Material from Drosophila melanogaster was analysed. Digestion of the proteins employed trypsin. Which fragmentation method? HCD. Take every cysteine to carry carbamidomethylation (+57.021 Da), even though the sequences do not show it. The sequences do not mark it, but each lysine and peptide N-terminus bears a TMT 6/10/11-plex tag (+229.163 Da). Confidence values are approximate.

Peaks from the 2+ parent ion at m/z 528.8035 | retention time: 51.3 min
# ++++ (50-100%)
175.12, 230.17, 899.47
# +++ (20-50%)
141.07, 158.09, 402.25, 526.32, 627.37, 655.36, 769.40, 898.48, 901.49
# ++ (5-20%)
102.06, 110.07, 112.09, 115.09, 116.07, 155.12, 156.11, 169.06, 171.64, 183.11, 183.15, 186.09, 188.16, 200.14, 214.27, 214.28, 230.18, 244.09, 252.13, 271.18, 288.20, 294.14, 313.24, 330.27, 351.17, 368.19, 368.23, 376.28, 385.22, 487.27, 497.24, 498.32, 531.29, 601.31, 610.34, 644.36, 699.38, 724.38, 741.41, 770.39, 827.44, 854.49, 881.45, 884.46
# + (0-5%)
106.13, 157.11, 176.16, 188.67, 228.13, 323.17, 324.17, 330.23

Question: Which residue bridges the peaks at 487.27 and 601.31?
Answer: Gap 114.04: asparagine (N), residue mass 114.04.

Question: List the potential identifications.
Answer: QENAPIR (fairly high, 95%)

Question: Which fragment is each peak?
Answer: 102.06 -> imm E, 112.09 -> imm R-NH3, 157.11 -> y1-H2O, 158.09 -> y1-NH3, 175.12 -> y1, 230.17 -> intact tag, 271.18 -> y2-NH3, 288.20 -> y2, 330.23 -> a1, 368.23 -> y3-NH3, 487.27 -> b2, 601.31 -> b3, 699.38 -> y6, 741.41 -> a5, 769.40 -> b5

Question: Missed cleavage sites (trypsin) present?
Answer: No site was missed.